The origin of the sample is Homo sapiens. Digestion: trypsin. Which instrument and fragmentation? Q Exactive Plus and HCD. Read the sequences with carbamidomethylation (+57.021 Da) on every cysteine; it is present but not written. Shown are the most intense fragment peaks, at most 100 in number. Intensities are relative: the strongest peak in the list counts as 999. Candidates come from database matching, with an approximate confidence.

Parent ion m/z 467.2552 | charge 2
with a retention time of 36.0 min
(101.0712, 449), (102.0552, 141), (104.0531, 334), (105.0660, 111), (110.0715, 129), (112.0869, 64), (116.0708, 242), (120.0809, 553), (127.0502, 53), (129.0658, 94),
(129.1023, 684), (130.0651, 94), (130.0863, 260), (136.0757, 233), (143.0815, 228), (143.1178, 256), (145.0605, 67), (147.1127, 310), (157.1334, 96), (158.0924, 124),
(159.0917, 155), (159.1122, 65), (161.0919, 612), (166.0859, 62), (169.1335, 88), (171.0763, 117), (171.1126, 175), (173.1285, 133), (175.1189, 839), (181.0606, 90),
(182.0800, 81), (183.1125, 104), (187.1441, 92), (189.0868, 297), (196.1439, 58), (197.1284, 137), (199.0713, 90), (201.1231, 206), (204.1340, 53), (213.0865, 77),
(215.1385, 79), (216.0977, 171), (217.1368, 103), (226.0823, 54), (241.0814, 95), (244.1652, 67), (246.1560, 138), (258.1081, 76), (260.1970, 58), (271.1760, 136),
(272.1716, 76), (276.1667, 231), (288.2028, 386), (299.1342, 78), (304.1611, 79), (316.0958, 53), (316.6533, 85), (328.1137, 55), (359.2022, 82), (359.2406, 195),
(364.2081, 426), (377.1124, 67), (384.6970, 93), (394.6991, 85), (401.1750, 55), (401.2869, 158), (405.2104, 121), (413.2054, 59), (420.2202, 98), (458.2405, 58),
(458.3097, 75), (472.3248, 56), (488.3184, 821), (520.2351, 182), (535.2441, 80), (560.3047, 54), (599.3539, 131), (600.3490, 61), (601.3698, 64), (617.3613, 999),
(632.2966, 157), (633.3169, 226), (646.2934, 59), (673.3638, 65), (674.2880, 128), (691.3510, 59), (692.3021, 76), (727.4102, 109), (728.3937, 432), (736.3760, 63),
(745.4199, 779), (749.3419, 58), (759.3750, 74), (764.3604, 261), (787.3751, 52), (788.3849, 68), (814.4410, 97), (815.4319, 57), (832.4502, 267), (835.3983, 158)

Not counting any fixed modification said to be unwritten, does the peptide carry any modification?
No, none to report.

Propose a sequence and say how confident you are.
{"TSQESLLR": 0.99}

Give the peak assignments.
617.3613 -> y(5); 175.1189 -> y(1); 488.3184 -> y(4); 745.4199 -> y(6); 161.0919 -> a(2); 101.0712 -> Imm-Q; 728.3937 -> y(6)-NH3; 364.2081 -> y(6)-H2O²⁺; 288.2028 -> y(2); 189.0868 -> b(2); 832.4502 -> y(7); 201.1231 -> int SL; 216.0977 -> int SQ; 401.2869 -> y(3); 102.0552 -> Imm-E; 271.1760 -> y(2)-NH3; 173.1285 -> int SL-CO; 599.3539 -> y(5)-H2O; 158.0924 -> y(1)-NH3; 171.0763 -> b(2)-H2O; 727.4102 -> y(6)-H2O; 183.1125 -> int SL-H2O; 814.4410 -> y(7)-H2O; 299.1342 -> b(3)-H2O; 258.1081 -> int QE; 112.0869 -> Imm-R-NH3; 815.4319 -> y(7)-NH3
Likely interfering peptide: VAMIDETR (2+, m/z 467.74): 171.1126 -> b(2); 276.1667 -> y(2); 405.2104 -> y(3); 520.2351 -> y(4); 633.3169 -> y(5); 764.3604 -> y(6); 835.3983 -> y(7)